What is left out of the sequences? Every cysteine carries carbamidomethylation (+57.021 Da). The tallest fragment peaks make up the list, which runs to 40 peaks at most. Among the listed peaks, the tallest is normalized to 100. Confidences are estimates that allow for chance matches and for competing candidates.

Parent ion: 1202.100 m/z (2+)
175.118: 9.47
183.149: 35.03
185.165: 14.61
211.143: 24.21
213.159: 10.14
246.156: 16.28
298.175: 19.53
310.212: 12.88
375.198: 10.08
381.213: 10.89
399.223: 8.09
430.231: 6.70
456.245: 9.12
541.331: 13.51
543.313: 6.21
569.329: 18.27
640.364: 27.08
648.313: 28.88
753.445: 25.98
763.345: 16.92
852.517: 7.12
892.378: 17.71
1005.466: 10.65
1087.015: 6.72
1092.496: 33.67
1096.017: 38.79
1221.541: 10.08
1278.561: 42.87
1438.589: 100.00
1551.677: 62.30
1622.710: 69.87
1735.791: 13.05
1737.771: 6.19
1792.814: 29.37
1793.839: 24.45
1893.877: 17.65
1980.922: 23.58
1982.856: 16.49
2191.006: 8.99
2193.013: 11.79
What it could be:
1. LVPISTGLAICGESLEDCLEAR - very strong, 99%
Mods: only the fixed ones | Calculated monoisotopic mass: 2402.1821 Da | Explained intensity: 79% | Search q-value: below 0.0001 | Protein's organism: Aquifex aeolicus | Neutral mass: 2402.185 Da | Order taken from the database: L1-V2, I4-S5, C18-L19
Fragment ions: y1 = 175.118 | y2 = 246.156 | y3 = 375.198 | y5 = 648.313 | y6 = 763.345 | y7 = 892.378 | y8 = 1005.466 | y9 = 1092.496 | y10 = 1221.541 | y11 = 1278.561 | y12 = 1438.589 | y13 = 1551.677 | y14 = 1622.710 | y15 = 1735.791 | y16 = 1792.814 | y17 = 1893.877 | y20++ = 1096.017 | b2 = 213.159 | b3 = 310.212 | b9 = 852.517 | y20-H2O++ = 1087.015 | a2 = 185.165 | int PI-CO = 183.149 | int PI = 211.143 | int PIS = 298.175 | int PIST = 399.223 | int PISTG = 456.245 | int PISTGL = 569.329

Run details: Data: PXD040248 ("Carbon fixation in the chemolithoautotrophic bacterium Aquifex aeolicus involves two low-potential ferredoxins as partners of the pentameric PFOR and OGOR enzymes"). Sample: Aquifex aeolicus. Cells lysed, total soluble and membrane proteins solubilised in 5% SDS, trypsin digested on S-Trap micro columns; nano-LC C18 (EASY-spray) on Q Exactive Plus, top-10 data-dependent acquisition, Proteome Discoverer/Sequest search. Conditions of this sample: strain: VF5; material: cells; medium: SME mineral medium with thiosulfate under H2/CO2; time: late exponential phase; extract: total protein extract (5% SDS), S-Trap digestion. Protein cleavage by trypsin. Fragmentation by HCD.